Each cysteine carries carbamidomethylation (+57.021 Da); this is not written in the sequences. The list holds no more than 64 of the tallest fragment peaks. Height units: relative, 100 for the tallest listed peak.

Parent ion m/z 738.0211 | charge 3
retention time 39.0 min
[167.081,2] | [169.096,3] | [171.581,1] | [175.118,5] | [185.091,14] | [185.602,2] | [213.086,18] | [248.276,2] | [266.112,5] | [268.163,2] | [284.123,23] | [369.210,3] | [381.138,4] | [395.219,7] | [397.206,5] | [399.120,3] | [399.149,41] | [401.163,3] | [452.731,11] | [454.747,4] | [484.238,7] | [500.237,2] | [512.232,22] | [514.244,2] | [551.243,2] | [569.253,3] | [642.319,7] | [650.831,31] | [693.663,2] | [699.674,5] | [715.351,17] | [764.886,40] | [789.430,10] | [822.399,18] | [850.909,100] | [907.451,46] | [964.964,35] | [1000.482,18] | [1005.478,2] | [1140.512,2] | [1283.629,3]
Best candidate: DPADLGDVEPLADDTASQARR
Chance of being right: 0.99
Next best: none in contention
Precursor mass error: +0.5 ppm; Share of listed intensity explained: 94%; Source protein: Uncharacterized protein (MSMEI_5730, I7GFU6); Organism: Mycolicibacterium smegmatis; Peptide ends: one end was not made by the enzyme; Residues the ladder does not order: P10-D13, T15-R20
Peak annotations: 175.118: y1 | 789.430: y7 | 395.219: y7^2 | 452.731: y8^2 | 650.831: y12^2 | 715.351: y13^2 | 764.886: y14^2 | 822.399: y15^2 | 850.909: y16^2 | 907.451: y17^2 | 964.964: y18^2 | 1000.482: y19^2 | 699.674: y20^3 | 213.086: b2 | 284.123: b3 | 399.149: b4 | 512.232: b5 | 569.253: b6 | 1283.629: y12-17 | 642.319: y12-17^2 | 266.112: b3-18 | 381.138: b4-18 | 551.243: b6-18 | 185.091: a2 | 484.238: a5 | 169.096: internal PA | 397.206: internal PADL | 401.163: internal DLGD

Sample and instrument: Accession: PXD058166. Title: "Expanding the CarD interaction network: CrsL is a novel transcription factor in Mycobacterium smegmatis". Biological source: Mycolicibacterium smegmatis. Sample details: material: cells; genotype: CarD-FLAG; treatment: anhydrotetracycline induction; dose: 1 ng/mL anhydrotetracycline; time: stationary phase (24 h); medium: Middlebrook 7H9 with 0.2% glycerol and 0.05% Tween 80; extract: anti-FLAG immunoprecipitation eluate. For digestion, trypsin was used. Instrument: Orbitrap Fusion Lumos; fragmentation: HCD.